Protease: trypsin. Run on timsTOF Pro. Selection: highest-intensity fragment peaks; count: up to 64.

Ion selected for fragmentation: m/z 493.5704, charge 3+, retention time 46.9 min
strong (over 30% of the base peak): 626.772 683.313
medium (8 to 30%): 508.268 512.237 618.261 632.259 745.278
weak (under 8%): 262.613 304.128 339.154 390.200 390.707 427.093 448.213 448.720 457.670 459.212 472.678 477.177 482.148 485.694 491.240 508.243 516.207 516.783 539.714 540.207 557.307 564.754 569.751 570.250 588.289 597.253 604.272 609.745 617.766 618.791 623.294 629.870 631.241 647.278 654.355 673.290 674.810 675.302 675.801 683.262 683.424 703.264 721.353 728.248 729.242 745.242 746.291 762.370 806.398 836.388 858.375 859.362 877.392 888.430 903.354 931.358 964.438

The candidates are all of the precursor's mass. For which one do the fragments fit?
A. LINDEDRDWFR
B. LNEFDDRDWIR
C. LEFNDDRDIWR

Answer: A (LINDEDRDWFR). Per candidate, the matched b and y ions number 7 for A, 1 for B and 3 for C.

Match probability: 0.99
Annotation:
y3+: 508.268
y4+: 623.294
y5++: 390.200
y7++: 512.237
y8++: 569.751
y9++: 626.772
y10++: 683.313
y3-NH3+: 491.240
y5-NH3+: 762.370
y6-NH3+: 877.392
y9-H2O++: 617.766
y9-NH3++: 618.261
internal DEDR: 516.207
y8++ 13C: 570.250